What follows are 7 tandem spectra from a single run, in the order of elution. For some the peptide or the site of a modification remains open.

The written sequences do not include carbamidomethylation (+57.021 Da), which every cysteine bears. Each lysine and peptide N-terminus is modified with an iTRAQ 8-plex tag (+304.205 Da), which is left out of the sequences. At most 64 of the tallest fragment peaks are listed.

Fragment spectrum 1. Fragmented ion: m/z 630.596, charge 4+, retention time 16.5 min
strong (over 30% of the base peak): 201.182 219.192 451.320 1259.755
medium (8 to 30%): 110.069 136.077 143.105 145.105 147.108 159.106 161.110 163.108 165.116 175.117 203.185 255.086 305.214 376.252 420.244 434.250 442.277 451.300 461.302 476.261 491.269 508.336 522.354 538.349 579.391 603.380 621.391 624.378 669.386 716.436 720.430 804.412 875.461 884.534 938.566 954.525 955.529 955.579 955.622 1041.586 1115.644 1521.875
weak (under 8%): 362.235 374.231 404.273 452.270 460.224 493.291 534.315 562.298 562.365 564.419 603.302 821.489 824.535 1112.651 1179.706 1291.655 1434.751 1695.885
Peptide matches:
#1 DAAQNAPLPPDGQDPYIK isolated at M+1, probability 0.65
Assigned peaks: 451.320 is y_1+ | 136.077 is Imm-Y | 420.244 is b_1+ | 305.214 is intact tag | 491.269 is b_2+ | 804.412 is b_5+ | 875.461 is b_6+ | 1434.751 is b_12-NH3+ | 564.419 is y_2+ | 824.535 is y_4+ | 534.315 is y_6++

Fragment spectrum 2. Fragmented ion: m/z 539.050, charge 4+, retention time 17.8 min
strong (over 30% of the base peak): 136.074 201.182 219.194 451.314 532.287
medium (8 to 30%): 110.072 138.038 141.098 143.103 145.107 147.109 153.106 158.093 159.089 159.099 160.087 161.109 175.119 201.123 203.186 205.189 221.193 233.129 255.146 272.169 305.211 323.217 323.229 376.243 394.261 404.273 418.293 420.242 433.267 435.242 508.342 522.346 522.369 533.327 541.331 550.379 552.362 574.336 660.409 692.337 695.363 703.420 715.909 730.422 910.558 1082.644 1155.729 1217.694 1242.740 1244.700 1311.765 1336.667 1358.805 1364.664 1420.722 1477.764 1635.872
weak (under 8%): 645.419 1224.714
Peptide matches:
#1 SLARPVLGGSSEYPYPR, probability 0.90
Theoretical neutral mass: 2152.1584 Da
Share of listed intensity explained: 33%
Bonds covered: 7 of 16
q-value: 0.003
Protein's organism: Arachis hypogaea
Assigned peaks: 532.287 is y_4+ | 136.074 is Imm-Y | 255.146 is y_2-NH3+ | 305.211 is intact tag | 272.169 is y_2+ | 175.119 is y_1+ | 435.242 is y_3+ | 695.363 is y_5+ | 1311.765 is b_11-H2O+ | 1242.740 is b_10+ | 1155.729 is b_9+ | 541.331 is b_8-NH3++ | 158.093 is y_1-NH3+ | 1224.714 is b_10-H2O+

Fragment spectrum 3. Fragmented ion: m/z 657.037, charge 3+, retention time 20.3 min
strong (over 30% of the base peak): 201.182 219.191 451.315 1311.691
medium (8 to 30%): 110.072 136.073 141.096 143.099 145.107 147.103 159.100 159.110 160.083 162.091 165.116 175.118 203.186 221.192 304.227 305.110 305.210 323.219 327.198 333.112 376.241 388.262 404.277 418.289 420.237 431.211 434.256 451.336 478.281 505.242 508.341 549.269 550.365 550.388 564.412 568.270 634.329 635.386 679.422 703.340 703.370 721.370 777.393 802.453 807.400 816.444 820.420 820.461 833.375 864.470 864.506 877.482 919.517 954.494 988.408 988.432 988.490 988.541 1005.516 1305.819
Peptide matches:
#1 DVN[+0.9840]SVVSVGQEVK, probability 0.98
Theoretical neutral mass: 1968.0989 Da
Share of listed intensity explained: 21%
Bonds covered: 9 of 12
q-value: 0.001
Protein's organism: Arachis hypogaea
Assigned peaks: 451.315 is y_1+ | 305.210 is intact tag | 550.388 is y_2+ | 634.329 is b_3+ | 820.420 is b_5+ | 420.237 is b_1+ | 988.541 is b_7-H2O+ | 721.370 is b_4+ | 703.340 is b_4-H2O+ | 919.517 is b_6+ | 864.506 is y_5+ | 679.422 is y_3+

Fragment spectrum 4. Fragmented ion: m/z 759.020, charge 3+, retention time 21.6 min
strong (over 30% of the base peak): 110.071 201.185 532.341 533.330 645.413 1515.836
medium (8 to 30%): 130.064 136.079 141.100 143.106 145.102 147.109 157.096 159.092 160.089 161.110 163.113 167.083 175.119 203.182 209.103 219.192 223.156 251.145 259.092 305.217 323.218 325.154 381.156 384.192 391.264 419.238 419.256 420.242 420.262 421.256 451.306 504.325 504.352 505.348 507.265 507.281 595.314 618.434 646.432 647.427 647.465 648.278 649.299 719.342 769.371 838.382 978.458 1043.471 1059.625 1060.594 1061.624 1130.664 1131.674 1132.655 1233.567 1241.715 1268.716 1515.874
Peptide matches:
#1 SN[+0.9840]FDSWPSASATAGTEEGR, probability 0.60
Assigned peaks: 159.092 is Imm-W | 507.265 is b_2+ | 769.371 is b_4+ | 978.458 is y_10+ | 719.342 is y_7+ | 1233.567 is y_13+ | 175.119 is y_1+ | 838.382 is b_5-H2O+

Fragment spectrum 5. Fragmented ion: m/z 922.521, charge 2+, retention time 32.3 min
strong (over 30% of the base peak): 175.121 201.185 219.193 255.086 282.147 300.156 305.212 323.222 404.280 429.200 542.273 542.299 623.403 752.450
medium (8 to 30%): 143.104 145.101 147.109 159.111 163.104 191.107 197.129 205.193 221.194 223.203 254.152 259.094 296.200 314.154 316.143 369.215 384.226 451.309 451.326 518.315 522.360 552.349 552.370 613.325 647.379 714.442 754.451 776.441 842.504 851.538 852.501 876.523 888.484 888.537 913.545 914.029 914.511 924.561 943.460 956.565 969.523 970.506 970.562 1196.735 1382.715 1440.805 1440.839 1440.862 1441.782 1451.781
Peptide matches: unknown

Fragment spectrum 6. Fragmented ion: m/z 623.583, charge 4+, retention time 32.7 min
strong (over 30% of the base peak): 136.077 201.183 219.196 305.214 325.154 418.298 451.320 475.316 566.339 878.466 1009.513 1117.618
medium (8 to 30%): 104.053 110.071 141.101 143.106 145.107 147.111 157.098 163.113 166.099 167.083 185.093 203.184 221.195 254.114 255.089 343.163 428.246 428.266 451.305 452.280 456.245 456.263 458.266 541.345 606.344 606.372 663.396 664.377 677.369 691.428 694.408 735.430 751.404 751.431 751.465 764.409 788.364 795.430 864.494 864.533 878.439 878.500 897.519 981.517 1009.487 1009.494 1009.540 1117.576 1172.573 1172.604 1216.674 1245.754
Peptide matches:
#1 LGMGTNMYPSSALLGQDK, probability 0.45
#2 LGMGTNMYPSASLLGQDK, probability 0.45
Assigned peaks for the first candidate: 451.320 is y_1+ | 136.077 is Imm-Y | 418.298 is b_1+ | 566.339 is y_2+ | 475.316 is b_2+ | 878.466 is b_6+ | 305.214 is intact tag | 1009.513 is b_7+ | 751.431 is y_4+ | 1172.573 is b_8+ | 864.494 is y_5+ | 343.163 is internal PSSA | 104.053 is Imm-M | 981.517 is a_7+ | 677.369 is y_3-NH3+ | 456.245 is internal PSSAL | 694.408 is y_3+

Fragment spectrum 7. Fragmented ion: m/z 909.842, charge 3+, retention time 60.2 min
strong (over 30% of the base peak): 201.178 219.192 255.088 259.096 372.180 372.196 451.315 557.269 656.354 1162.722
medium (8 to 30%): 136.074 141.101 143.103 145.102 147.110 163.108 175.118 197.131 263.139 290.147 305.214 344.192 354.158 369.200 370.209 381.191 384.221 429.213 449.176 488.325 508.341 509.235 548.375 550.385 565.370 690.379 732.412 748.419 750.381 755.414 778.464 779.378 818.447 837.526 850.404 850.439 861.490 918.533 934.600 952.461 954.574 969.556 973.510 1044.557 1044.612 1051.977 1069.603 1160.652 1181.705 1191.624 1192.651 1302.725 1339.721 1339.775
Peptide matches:
#1 LSN[+0.9840]QLGLEAAVEATAEFLNK, probability 0.50
#2 LSNQ[+0.9840]LGLEAAVEATAEFLNK, probability 0.10
Assigned peaks for the first candidate: 451.315 is y_1+ | 305.214 is intact tag | 918.533 is b_6+ | 861.490 is b_5+ | 748.419 is b_4+ | 1160.652 is b_8+ | 565.370 is y_2+ | 954.574 is y_5+ | 1302.725 is b_10+

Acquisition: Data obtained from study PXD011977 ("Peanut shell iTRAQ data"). Sample source (organism): Arachis hypogaea. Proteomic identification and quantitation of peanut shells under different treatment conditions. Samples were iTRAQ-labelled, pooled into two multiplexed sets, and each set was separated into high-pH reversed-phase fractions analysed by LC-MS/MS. Recorded for this sample: run type: fraction series; material: shell; extract: high-pH reversed-phase peptide fraction; itraq channels: mixed treatment conditions. Enzyme: trypsin. The instrument was TripleTOF 5600.